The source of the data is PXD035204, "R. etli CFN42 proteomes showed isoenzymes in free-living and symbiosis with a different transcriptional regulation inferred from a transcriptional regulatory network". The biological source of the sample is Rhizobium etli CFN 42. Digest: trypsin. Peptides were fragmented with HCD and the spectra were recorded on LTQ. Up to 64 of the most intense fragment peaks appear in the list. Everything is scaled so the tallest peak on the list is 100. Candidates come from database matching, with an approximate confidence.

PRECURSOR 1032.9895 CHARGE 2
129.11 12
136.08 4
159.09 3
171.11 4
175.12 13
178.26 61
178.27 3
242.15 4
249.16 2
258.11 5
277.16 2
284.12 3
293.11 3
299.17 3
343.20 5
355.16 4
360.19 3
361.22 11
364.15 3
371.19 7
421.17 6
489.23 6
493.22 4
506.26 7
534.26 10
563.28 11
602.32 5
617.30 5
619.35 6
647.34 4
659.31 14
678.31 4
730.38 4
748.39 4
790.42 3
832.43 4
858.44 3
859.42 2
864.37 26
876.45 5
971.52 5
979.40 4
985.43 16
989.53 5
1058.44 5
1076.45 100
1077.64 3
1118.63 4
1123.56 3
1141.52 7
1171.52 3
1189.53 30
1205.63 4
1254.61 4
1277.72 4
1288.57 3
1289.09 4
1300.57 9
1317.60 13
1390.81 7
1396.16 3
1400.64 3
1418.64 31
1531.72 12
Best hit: LGAEYLTQLPDGEDSDSVR
Assignment confidence: 0.99
PTMs: none; Calculated monoisotopic mass: 2063.9647 Da; Error: -0.1 ppm; Cleavages seen: 14 of 18; Protein's organism: Rhizobium etli; Cleavage: one end was not made by the enzyme; Residues the ladder does not order: L1-G2, G12-E13, S15-D16, S17-V18
Peak identities: 1076.45 -> y10, 1418.64 -> y13, 1189.53 -> y11, 864.37 -> y8, 175.12 -> y1, 1317.60 -> y12, 1531.72 -> y14, 563.28 -> y5, 361.22 -> y3, 534.26 -> b5, 1300.57 -> y12-NH3, 371.19 -> b4, 506.26 -> a5, 619.35 -> a6, 421.17 -> int. GAEY, 343.20 -> a4, 258.11 -> int. GAE, 971.52 -> b9-H2O, 1058.44 -> y10-H2O, 876.45 -> b8, 989.53 -> b9, 979.40 -> y9, 171.11 -> b2, 136.08 -> imm(Y), 730.38 -> b7-H2O, 678.31 -> y6, 242.15 -> b3, 748.39 -> b7, 647.34 -> b6, 364.15 -> int. AEY, 858.44 -> b8-H2O, 293.11 -> int. EY, 1171.52 -> y11-H2O, 277.16 -> int. YL, 859.42 -> b8-NH3, 249.16 -> int. YL-CO